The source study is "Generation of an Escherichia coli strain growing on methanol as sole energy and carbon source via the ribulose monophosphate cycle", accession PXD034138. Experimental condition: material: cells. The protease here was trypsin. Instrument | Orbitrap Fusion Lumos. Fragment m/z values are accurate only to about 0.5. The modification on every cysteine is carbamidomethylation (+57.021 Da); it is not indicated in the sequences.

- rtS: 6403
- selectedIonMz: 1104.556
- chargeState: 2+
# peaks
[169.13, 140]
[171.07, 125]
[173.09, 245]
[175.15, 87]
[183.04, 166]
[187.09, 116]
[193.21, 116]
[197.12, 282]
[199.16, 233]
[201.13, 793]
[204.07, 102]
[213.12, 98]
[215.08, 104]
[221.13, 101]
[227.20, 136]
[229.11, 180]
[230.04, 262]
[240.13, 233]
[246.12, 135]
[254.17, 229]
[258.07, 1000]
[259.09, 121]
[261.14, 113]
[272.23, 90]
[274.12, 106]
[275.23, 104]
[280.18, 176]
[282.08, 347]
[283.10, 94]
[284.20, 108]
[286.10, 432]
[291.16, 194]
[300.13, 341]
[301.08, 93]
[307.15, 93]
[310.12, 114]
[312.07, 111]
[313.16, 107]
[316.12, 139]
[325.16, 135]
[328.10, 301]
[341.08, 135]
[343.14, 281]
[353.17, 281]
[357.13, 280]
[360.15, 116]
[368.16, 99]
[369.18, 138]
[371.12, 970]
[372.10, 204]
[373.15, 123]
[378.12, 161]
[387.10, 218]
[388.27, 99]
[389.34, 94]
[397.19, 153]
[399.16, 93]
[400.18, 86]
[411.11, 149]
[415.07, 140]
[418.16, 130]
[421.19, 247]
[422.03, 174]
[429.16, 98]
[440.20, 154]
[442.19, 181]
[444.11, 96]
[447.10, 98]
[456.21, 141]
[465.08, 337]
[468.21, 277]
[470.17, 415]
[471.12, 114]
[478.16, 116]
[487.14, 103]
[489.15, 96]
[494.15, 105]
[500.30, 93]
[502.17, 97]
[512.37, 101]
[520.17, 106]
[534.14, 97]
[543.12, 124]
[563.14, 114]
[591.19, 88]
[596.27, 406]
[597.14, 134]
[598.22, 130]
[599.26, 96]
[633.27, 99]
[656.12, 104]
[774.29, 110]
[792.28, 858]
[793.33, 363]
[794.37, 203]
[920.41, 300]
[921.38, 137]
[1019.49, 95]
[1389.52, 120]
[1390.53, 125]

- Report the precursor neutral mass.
  2207.097 Da, which is the difference m/z − 1.00728 multiplied by 2.

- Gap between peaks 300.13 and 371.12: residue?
  The gap is 70.99, which matches alanine (A), residue mass 71.04.

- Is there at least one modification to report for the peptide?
  Modifications to report: none.

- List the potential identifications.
  1. EAVADIGYPCIVKPVMSSSGK (prob. 99%)

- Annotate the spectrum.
  371.12 -> b4, 792.28 -> y8, 201.13 -> b2, 596.27 -> y6, 793.33 -> y8 isotope, 282.08 -> b3-H2O, 300.13 -> b3, 465.08 -> y5, 920.41 -> y9, 353.17 -> b4-H2O, 343.14 -> a4, 468.21 -> b5-H2O, 173.09 -> a2, 372.10 -> b4 isotope, 291.16 -> y3, 183.04 -> b2-H2O, 378.12 -> y4, 921.38 -> y9 isotope, 597.14 -> y6 isotope, 1390.53 -> y13 isotope, 1389.52 -> y13, 360.15 -> y4-H2O, 187.09 -> y2-NH3, 774.29 -> y8-H2O, 274.12 -> y3-NH3, 656.12 -> b7, 204.07 -> y2, 599.26 -> b6, 1019.49 -> y10

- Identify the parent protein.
  Formate-dependent phosphoribosylglycinamide formyltransferase (purT, P33221), residues 143 to 163.

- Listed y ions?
  y2, y3, y4, y5, y6, y8, y9, y10 and y13.